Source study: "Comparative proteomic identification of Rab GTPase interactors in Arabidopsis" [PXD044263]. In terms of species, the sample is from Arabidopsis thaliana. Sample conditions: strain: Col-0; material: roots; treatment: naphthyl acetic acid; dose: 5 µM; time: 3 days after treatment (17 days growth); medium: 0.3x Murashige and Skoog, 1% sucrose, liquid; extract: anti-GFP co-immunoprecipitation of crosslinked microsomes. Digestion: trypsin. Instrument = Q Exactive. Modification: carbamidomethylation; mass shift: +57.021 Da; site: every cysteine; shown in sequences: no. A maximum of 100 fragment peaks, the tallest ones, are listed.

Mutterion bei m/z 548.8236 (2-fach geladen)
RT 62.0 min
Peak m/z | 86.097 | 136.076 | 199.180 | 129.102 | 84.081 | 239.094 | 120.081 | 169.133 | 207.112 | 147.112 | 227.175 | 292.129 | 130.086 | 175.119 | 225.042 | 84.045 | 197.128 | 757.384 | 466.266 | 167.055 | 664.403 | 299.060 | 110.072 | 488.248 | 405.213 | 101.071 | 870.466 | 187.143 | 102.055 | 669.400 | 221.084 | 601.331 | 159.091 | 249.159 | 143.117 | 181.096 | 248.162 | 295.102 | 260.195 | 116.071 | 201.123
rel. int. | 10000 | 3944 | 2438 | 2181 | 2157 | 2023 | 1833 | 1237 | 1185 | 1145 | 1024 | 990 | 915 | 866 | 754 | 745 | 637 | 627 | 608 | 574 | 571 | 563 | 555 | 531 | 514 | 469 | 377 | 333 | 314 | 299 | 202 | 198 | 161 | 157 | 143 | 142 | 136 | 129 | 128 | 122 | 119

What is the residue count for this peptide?
9 residues long.

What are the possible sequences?
ILIYQFATK
Confidence: 99%

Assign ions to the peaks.
ion	m/z
y1	147.112
y2	248.162
y4	466.266
y6	757.384
y7	870.466
b2	227.175
y1-H2O	129.102
y1-NH3	130.086
a2	199.180
internal-YQ	292.129
internal-IYQ	405.213
immonium Q-NH3	84.045
immonium K-NH3	84.081
immonium L/I	86.097
immonium Q	101.071
immonium F	120.081
immonium Y	136.076

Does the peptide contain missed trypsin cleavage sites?
No site was missed.

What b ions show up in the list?
b2.